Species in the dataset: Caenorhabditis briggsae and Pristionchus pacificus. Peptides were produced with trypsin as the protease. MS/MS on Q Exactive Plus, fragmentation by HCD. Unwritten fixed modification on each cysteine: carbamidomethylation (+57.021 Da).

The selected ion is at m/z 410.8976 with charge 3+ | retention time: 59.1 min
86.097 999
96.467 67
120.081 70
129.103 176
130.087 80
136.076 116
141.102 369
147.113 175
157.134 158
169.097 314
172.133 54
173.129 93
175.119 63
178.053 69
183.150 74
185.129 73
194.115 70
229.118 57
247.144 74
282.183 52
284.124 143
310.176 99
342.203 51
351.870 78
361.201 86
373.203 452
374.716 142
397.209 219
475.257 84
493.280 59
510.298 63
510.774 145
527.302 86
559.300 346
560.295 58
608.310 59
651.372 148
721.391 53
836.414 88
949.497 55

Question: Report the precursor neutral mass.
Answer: The calculation (m/z − 1.00728) × 3 returns 1229.671 Da.

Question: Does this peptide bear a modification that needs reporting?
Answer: Yes. Reportable: oxidation on M9.

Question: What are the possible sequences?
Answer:
#1 LPALDLDAM(ox)KK [confident]

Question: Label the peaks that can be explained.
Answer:
- y1, 147.113
- y4, 493.280
- y4++, 247.144
- y5, 608.310
- y6, 721.391
- y6++, 361.201
- y7, 836.414
- y8, 949.497
- y8++, 475.257
- y9++, 510.774
- y10++, 559.300
- y10+++, 373.203
- b3, 282.183
- b5, 510.298
- y1-H2O, 129.103
- y1-NH3, 130.087
- y10-CH4SO++, 527.302
- a2, 183.150
- int PA-CO, 141.102
- int AL-CO, 157.134
- int PA, 169.097
- int AL, 185.129
- int LD, 229.118
- int LDL, 342.203
- int PALD, 397.209
- imm. L/I, 86.097